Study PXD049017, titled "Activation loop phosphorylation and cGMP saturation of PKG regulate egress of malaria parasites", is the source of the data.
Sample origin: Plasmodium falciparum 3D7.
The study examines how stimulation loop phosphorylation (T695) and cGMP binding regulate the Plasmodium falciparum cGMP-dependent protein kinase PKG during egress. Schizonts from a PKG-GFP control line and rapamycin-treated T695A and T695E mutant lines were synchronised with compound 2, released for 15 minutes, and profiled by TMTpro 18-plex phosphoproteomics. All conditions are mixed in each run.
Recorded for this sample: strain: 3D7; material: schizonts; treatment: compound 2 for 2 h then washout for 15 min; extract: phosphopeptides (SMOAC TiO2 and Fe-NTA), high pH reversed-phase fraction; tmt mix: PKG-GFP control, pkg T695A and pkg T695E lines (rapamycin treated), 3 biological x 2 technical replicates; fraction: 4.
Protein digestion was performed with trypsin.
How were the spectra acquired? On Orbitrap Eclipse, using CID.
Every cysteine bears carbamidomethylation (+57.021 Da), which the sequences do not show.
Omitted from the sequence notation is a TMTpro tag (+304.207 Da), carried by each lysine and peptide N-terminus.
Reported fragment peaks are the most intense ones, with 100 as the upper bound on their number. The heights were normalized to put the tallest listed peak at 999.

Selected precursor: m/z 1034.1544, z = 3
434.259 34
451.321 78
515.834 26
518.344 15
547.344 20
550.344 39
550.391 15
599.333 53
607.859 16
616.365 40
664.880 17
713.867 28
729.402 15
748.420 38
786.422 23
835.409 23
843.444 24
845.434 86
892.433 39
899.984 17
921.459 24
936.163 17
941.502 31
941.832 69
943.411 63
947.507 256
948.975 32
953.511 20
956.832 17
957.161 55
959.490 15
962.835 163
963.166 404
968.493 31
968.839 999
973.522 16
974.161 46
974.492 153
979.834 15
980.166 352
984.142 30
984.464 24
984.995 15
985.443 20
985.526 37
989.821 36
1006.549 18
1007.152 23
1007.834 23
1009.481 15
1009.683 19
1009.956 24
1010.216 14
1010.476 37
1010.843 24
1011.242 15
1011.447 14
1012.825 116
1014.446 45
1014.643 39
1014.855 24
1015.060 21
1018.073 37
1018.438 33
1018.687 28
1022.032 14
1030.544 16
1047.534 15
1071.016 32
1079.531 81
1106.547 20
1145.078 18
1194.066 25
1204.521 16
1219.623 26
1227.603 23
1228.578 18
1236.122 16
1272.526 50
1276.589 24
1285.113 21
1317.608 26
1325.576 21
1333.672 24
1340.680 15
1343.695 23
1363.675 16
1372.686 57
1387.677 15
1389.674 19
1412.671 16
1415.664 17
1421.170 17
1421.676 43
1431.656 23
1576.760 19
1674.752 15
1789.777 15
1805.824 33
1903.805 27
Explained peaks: 451.32 (y1 +K) | 515.83 (y3 2+ +M(ox)K) | 599.33 (y4 2+ +S(ph)) | 713.87 (y6 2+ +ND) | 835.41 (y8 2+ +NE) | 892.43 (y9 2+ +N) | 948.98 (y10 2+ +L) | 1079.53 (y12 2+ +NF) | 1194.07 (y14 2+ +ND) | 434.26 (b1 +E) | 547.34 (b2 +I) | 943.41 (b5 +S(ph)ND) | 1204.52 (b7 +NF) | 1317.61 (b8 +L) | 1431.66 (b9 +N) | 1674.75 (b11 +NE) | 1903.81 (b13 +ND) | 1325.58 (b16 2+ +S(ph)M(ox)K) | 550.34 (y4-H3PO4 2+) | 607.86 (y5-H3PO4 2+) | 664.88 (y6-H3PO4 2+) | 729.40 (y7-H3PO4 2+) | 786.42 (y8-H3PO4 2+) | 843.44 (y9-H3PO4 2+) | 899.98 (y10-H3PO4 2+) | 973.52 (y11-H3PO4 2+) | 1030.54 (y12-H3PO4 2+) | 1047.53 (y12-CH4SO 2+) | 1071.02 (y12-NH3 2+) | 1145.08 (y14-H3PO4 2+) | 1228.58 (y15-H3PO4 2+) | 1285.11 (y16-H3PO4 2+) | 616.37 (b3-H3PO4) | 845.43 (b5-H3PO4) | 1106.55 (b7-H3PO4) | 1219.62 (b8-H3PO4) | 1333.67 (b9-H3PO4) | 1576.76 (b11-H3PO4) | 1805.82 (b13-H3PO4) | 1276.59 (b16-H3PO4 2+) | 1012.83 (precursor-CH4SO 3+)
Match: EIS(ph)NDNFLNNENDS(ph)M(ox)KK [0.99]
Modifications: phosphorylation on S3, phosphorylation on S14 and oxidation on M15; Calculated monoisotopic mass: 3099.4443 Da; Mass error: -0.9 ppm; Matched intensity: 26%; Cleavages seen: 11 of 16; Protein match: Uncharacterized protein (PF3D7_1207000, Q8I5X5); Location: 2214-2230